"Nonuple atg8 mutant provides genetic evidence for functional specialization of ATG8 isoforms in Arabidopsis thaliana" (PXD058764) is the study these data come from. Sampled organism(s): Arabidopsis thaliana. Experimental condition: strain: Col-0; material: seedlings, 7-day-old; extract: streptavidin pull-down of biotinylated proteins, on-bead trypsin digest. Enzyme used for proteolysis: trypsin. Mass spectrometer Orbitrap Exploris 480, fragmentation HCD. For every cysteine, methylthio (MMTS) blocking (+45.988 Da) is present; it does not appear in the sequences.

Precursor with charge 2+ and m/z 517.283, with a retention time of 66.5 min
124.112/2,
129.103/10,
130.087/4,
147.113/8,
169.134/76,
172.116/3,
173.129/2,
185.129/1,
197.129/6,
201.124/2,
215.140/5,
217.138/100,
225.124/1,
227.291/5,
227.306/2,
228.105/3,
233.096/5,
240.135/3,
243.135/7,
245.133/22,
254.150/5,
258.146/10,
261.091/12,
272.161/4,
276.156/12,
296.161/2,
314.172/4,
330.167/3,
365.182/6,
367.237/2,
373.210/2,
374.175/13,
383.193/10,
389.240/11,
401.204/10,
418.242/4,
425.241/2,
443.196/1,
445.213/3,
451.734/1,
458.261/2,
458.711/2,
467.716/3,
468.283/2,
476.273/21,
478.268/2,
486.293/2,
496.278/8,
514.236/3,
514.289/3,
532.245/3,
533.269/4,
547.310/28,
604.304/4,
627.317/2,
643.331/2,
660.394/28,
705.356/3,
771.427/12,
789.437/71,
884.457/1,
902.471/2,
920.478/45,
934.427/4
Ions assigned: a(2) at 217.138, y(7) at 789.437, y(8) at 920.478, y(6) at 660.394, y(5) at 547.310, b(2) at 245.133, y(4) at 476.273, b(3) at 374.175, y(2) at 276.156, internal ME at 261.091, y(7)-18 at 771.427, y(3) at 389.240, internal EIAS at 401.204, y(1)-18 at 129.103, y(2)-18 at 258.146, y(1) at 147.113, internal EI at 243.135, internal ME-28 at 233.096, internal EI-28 at 215.140, internal IAS-18 at 254.150, internal EIA at 314.172, y(1)-17 at 130.087, internal IAS at 272.161, internal SLE at 330.167, internal MEIA at 445.213, b(6)-18 at 627.317, internal SL at 201.124, y(8)-18 at 902.471, internal EIA-18 at 296.161, y(4)-18 at 458.261, internal SL-28 at 173.129, internal IA at 185.129, internal EI-18 at 225.124, y(8)-18(2+) at 451.734
Top candidate: IMEIASLEK (very strong, 99%)
Elemental formula: C45H80N10O15S; Calculated mass: 1032.5525 Da; Explained intensity: 73%; Cleavages seen: 8 of 8; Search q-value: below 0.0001; Precursor neutral mass: 1032.551 Da; Order not shown by the fragments: none